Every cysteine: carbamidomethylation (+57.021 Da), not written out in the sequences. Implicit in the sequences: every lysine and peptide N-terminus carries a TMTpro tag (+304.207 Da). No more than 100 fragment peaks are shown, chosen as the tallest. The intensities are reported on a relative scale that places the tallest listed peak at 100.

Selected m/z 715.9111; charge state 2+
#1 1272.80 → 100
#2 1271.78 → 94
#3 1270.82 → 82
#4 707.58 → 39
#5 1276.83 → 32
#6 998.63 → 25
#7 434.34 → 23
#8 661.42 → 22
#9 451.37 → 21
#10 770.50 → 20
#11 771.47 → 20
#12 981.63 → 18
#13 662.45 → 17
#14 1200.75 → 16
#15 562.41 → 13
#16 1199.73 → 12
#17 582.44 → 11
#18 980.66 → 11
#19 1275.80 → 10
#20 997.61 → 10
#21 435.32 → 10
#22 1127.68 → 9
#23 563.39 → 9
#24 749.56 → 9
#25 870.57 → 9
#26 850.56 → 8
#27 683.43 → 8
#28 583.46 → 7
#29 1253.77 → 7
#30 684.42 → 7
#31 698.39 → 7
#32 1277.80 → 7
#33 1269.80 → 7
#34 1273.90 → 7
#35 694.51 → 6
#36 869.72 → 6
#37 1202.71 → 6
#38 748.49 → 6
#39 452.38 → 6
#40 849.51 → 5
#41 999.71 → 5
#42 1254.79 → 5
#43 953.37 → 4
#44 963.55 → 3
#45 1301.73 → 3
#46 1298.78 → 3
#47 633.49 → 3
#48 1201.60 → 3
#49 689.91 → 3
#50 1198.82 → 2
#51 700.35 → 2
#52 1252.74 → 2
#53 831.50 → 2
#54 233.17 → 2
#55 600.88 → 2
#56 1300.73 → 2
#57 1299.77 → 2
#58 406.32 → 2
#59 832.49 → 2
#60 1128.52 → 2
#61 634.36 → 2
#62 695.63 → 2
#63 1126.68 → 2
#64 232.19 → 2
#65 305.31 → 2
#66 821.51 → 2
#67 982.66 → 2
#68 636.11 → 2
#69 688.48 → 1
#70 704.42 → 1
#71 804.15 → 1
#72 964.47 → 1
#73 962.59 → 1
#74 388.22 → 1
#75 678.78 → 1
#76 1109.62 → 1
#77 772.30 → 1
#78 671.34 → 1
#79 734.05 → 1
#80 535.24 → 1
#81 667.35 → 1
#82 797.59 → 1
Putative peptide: EQVSTMK (very strong)
Calculated mass: 1429.8096 Da; Error: -1.4 ppm; Bond coverage: 6 of 6; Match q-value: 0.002; Observed mass: 1429.808 Da
Marked peaks: 434.34 (b1), 451.37 (y1), 452.38 (y1+i), 562.41 (b2), 582.44 (y2), 633.49 (a3), 661.42 (b3), 683.43 (y3), 748.49 (b4), 770.50 (y4), 831.50 (b5-H2O), 849.51 (b5), 869.72 (y5), 962.59 (b6-H2O), 963.55 (b6-NH3), 964.47 (b6-NH3+i), 980.66 (b6), 997.61 (y6)

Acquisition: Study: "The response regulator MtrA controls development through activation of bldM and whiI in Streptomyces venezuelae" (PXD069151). The sample is from Streptomyces venezuelae. Sample conditions: strain: NRRL B-65442; material: mycelium from agar colonies; time: 5 days; mixed channels: wild type and mtrA deletion, each on MYM agar and R2YE agar; genome: NZ_CP018074.1. The enzyme used for digestion was trypsin. Spectra were acquired by CID fragmentation; the instrument was Orbitrap Eclipse. Fragments were measured at unit resolution, so match them within 0.5 m/z.